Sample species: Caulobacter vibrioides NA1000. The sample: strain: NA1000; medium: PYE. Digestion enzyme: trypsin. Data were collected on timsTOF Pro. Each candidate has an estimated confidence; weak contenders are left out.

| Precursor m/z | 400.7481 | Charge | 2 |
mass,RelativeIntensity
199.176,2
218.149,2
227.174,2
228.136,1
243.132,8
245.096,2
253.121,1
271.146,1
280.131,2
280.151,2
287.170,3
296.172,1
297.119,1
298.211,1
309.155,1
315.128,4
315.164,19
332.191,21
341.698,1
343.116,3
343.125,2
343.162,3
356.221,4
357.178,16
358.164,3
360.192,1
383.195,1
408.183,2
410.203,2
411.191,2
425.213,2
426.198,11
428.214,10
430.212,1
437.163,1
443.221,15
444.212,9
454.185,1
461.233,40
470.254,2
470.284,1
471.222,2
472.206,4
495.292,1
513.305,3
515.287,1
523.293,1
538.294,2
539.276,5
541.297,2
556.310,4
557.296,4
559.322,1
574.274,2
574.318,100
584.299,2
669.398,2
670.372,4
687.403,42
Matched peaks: y2 +AK = 218.149, y3 +N = 332.191, y4 +E = 461.233, y5 +I = 574.318, y6 +I = 687.403, b2 +II = 227.174, y3-NH3 = 315.164, y4-H2O = 443.221, y4-NH3 = 444.212, y5-H2O = 556.310, y5-NH3 = 557.296, y6-NH3 = 670.372, IE internal = 243.132, ENA-H2O internal = 297.119, ENA internal = 315.128, IEN internal = 357.178, IENA internal = 428.214
Interpretation: IIIENAK [99%]
PTMs: none
Mass error: +1.6 ppm
Matched intensity: 77%
Bonds covered: 5 of 6
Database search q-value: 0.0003
Protein match: Thiazole synthase (thiG, B8GWN0)
Residues: 186-192
Stretches of unproven order: A6-K7